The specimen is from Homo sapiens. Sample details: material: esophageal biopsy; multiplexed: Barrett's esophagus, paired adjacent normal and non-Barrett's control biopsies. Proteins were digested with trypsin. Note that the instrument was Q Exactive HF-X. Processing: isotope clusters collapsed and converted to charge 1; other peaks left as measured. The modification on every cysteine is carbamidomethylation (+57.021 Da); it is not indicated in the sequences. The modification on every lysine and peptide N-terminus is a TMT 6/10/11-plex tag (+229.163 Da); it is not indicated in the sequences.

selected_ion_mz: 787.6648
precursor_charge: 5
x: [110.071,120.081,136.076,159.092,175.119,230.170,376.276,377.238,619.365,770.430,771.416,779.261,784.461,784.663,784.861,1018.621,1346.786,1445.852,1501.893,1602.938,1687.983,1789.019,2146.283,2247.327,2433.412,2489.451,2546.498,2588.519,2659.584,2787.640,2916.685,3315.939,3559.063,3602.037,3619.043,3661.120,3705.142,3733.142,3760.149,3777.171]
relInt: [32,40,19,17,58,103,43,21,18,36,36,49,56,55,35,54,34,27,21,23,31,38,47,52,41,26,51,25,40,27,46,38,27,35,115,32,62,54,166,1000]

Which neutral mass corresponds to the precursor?
The value is 3933.288 Da, the product of (m/z − 1.00728) and 5.

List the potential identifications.
FLEQQNKVLETKWTLLQEQGTKTVR
Match probability: 0.99
Lower-ranked matches: n/a

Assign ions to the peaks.
immonium F	120.08
immonium W	159.09
y1	175.12
tag ion	230.17
b1	377.24
b3	619.37
y7	1018.62
b7	1346.79
b8	1445.85
y11	1501.89
y12	1602.94
b10	1687.98
b11	1789.02
b12	2146.28
y15	2247.33
b14	2433.41
y17	2489.45
b15	2546.50
y18	2588.52
b16	2659.58
b17	2787.64
b18	2916.69
y22	3315.94
b23	3661.12

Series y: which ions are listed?
y1, y7, y11, y12, y15, y17, y18 and y22.

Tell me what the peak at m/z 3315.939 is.
At m/z 3315.939: y22, corresponding to the last 22 residues (QQNKVLETKWTLLQEQGTKTVR), charge 1+.

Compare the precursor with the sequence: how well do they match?
We calculate m/z 787.6645, so the error is +0.3 ppm.